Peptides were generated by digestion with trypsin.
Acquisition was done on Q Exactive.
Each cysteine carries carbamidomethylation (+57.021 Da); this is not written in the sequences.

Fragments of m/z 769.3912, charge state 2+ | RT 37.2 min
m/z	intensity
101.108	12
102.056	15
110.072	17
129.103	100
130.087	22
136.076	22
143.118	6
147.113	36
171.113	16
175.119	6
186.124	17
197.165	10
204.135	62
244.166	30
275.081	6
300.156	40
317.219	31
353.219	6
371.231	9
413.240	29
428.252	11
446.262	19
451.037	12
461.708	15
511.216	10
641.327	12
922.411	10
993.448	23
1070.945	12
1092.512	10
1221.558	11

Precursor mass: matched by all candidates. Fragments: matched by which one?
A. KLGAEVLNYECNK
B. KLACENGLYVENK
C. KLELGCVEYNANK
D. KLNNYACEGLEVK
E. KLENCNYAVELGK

KLENCNYAVELGK, candidate E. b and y ions matched: 2 for A, 1 for B, 2 for C, 2 for D and 10 for E.

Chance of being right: 0.95
Fragment matches: 147.113 = y1, 204.135 = y2, 317.219 = y3, 446.262 = y4, 371.231 = b3, 922.411 = b7, 461.708 = b7++, 993.448 = b8, 1092.512 = b9, 1221.558 = b10, 129.103 = y1-H2O, 130.087 = y1-NH3, 186.124 = y2-H2O, 428.252 = y4-H2O, 353.219 = b3-H2O, 101.108 = a1, 143.118 = internal AV-CO, 171.113 = internal AV, 275.081 = internal NC, 300.156 = internal AVE, 413.240 = internal AVEL, 102.056 = Imm-E, 136.076 = Imm-Y